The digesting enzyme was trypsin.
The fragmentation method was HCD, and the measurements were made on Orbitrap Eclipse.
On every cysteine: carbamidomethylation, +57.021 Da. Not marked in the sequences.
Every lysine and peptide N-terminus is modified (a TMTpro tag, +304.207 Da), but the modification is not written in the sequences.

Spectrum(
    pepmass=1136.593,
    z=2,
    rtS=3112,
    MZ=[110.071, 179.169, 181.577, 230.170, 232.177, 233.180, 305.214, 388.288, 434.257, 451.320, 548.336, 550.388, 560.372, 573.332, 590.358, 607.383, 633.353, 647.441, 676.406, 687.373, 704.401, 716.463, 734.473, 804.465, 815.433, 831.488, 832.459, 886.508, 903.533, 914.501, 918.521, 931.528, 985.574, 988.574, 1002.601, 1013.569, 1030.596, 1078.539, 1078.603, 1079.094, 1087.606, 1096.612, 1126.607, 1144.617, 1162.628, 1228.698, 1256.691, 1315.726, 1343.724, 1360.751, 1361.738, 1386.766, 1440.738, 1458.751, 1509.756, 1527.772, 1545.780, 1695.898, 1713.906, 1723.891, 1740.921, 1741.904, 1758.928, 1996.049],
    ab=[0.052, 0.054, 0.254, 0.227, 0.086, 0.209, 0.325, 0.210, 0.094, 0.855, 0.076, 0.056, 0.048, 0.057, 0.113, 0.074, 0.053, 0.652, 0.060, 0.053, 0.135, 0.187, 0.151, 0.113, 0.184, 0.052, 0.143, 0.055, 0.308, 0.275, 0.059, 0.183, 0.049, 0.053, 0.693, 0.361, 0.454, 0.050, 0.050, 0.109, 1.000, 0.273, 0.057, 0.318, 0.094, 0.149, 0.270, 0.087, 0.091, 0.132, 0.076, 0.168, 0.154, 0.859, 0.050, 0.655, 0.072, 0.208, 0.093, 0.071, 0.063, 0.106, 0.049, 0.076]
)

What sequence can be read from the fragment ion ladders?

With a charge of 2+, the precursor at m/z 1136.593 amounts to 2271.171 Da as a neutral molecule.

Beginning at water plus a proton (19.018), read the y ions from the C-terminus:
y1 451.320: +432.302 = K(+304.21)
y2 550.388: +99.068 = V
y3 647.441: +97.053 = P
y? 1440.738: +793.297 = an unassigned stretch
Subtracting the last y ion from MH+: 831.44 = an unassigned stretch

b series, read from the N-terminus, beginning at a proton (1.007):
b1 434.257: +433.250 = E with the terminal +304.21
b2 590.358: +156.101 = R
b3 704.401: +114.043 = N
b4 832.459: +128.058 = Q
b5 931.528: +99.069 = V
b6 1030.596: +99.068 = V
b8 1256.691: +226.095 = a gap that fits E + P (order open)
b9 1343.724: +87.033 = S
b10 1458.751: +115.027 = D

b 1458.751 plus y 647.441 differs from the neutral mass plus two protons by 166.99 = S(+79.97)

From these steps alone: ERNQVV(226.095 Da)SDS[+79.9663]PVK.

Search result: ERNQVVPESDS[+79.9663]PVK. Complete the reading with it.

226.095 Da is PE, whose residues add up to 226.095.
The whole peptide comes to 2271.176 Da, against 2271.171 measured.

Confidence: 99%
Fragment annotation:
  305.214 tag ion
  434.257 b_1
  451.320 y_1
  550.388 y_2
  573.332 b_2-NH3
  590.358 b_2
  647.441 y_3
  676.406 a_3
  687.373 b_3-NH3
  704.401 b_3
  716.463 y_4-H3PO4
  804.465 a_4
  815.433 b_4-NH3
  831.488 y_5-H3PO4
  832.459 b_4
  903.533 a_5
  914.501 b_5-NH3
  918.521 y_6-H3PO4
  931.528 b_5
  1002.601 a_6
  1013.569 b_6-NH3
  1030.596 b_6
  1087.606 precursor-H3PO4^2
  1144.617 y_8-H3PO4
  1228.698 a_8
  1256.691 b_8
  1315.726 a_9
  1343.724 b_9
  1440.738 y_10
  1458.751 b_10
  1527.772 b_11-H3PO4
  1723.891 b_13-H3PO4